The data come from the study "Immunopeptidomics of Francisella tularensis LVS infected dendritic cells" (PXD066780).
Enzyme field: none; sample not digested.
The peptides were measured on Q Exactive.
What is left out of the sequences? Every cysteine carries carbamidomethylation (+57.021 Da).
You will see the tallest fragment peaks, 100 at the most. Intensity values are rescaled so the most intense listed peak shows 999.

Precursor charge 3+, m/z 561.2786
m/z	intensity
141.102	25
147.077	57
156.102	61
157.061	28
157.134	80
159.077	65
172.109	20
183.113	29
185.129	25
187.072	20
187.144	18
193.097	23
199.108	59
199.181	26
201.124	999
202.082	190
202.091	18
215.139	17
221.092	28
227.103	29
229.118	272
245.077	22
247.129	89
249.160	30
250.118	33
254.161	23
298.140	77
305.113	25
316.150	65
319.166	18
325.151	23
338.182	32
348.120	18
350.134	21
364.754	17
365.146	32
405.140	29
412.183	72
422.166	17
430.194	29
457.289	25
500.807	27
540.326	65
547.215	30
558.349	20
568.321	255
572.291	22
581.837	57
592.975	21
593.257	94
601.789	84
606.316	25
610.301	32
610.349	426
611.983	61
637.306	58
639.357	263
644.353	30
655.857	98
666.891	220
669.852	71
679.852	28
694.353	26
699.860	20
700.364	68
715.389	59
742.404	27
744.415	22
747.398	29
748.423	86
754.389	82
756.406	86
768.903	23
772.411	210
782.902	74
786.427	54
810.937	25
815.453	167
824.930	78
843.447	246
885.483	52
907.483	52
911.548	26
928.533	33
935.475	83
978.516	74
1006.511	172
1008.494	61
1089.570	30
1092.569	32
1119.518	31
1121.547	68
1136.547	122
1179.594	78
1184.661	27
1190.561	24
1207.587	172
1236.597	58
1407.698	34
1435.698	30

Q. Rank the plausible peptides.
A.
1. DISNYGFPRSVQAID | 0.99

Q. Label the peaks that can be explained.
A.
- a2, 201.12
- b2, 229.12
- y2, 247.13
- b3-H2O, 298.14
- b3, 316.15
- internal SNY, 365.15
- b4-H2O, 412.18
- internal SNYG, 422.17
- b4, 430.19
- internal PRSVQ, 568.32
- b5, 593.26
- internal PRSVQA, 639.36
- y8, 885.48
- y10, 1089.57
- b10-H2O, 1119.52
- b11, 1236.60
- a13, 1407.70
- b13, 1435.70

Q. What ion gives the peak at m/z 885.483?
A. The signal at m/z 885.483 is annotated y8: the last 8 residues (PRSVQAID), charge 1+.

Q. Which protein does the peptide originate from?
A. Neutrophil collagenase (Mmp8, O70138, Mus musculus), residues 364 to 378.

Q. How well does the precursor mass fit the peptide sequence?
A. Using the theoretical m/z of 561.2775, one obtains an error of +1.9 ppm.

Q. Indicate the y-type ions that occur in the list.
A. y2, y8 and y10.